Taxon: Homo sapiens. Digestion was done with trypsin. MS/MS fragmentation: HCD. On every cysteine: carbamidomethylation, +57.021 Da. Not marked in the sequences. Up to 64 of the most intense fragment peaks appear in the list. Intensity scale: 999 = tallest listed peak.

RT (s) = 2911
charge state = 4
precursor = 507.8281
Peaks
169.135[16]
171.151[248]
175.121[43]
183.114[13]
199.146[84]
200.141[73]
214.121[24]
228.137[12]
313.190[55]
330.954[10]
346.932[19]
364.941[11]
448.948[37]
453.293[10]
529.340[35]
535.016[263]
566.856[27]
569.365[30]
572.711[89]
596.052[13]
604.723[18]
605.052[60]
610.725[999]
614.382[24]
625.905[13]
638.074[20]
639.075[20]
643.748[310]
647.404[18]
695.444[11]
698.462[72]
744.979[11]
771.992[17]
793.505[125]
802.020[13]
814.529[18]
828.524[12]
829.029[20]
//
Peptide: VVNIPVRIPVSRPVLTLR
Confidence: 0.90
PTMs: none | Molecular formula: C93H166N28O22 | Calculated mass: 2027.2731 Da | Precursor error: +5.0 ppm | Backbone bonds with an ion: 8 of 17 | From protein: Fc receptor-like protein 2 (FCRL2, Q96LA5) | Observed mass: 2027.283 Da
Peak identities:
171.151	a2
175.121	y1
199.146	b2
200.141	internal NI-CO
214.121	internal VN
228.137	internal NI
313.190	b3
535.016	y14+++
569.365	y10++
572.711	y15+++
610.725	y16+++
625.905	y11++
643.748	y17+++
695.444	y12-NH3++
698.462	y6
744.979	y13-NH3++
793.505	y14-NH3++
802.020	y14++